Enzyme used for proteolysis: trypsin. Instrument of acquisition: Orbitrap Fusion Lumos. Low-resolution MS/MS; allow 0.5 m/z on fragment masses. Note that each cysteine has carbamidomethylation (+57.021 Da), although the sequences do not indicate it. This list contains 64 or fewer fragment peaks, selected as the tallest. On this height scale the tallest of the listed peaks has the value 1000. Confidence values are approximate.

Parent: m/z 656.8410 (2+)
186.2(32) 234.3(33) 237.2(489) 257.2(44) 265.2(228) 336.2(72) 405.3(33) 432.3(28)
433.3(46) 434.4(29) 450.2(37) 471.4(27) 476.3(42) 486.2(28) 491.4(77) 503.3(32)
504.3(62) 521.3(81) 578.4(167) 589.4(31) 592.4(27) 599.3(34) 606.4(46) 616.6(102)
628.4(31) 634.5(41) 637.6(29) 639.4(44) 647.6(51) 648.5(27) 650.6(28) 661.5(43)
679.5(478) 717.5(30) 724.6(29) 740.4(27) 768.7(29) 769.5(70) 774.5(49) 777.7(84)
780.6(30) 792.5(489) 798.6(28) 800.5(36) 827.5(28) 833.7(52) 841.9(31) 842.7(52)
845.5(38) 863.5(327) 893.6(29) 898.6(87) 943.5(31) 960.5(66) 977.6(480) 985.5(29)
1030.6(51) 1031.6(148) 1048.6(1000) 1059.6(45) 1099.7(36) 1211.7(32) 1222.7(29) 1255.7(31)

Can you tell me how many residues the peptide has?
It has 13 residues.

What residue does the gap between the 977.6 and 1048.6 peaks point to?
The gap equals 71.0 and corresponds to alanine (A), which has a residue mass of 71.0.

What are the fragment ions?
234.3 = y2+ +SK, 491.4 = y5+ +GSL, 578.4 = y6+ +S, 679.5 = y7+ +T, 792.5 = y8+ +L, 863.5 = y9+ +A, 977.6 = y10+ +N, 1048.6 = y11+ +A, 1211.7 = y12+ +Y, 265.2 = b2+ +TY, 336.2 = b3+ +A, 450.2 = b4+ +N, 521.3 = b5+ +A, 634.5 = b6+ +L, 774.5 = y8-H2O+, 845.5 = y9-H2O+, 960.5 = y10-NH3+, 1030.6 = y11-H2O+, 1031.6 = y11-NH3+, 433.3 = b4-NH3+, 503.3 = b5-H2O+, 504.3 = b5-NH3+, 717.5 = b7-H2O+, 237.2 = a2+

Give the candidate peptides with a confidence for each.
1) TYANALTSGSLSK, probability 99%

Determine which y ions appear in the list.
y2, y5, y6, y7, y8, y9, y10, y11 and y12.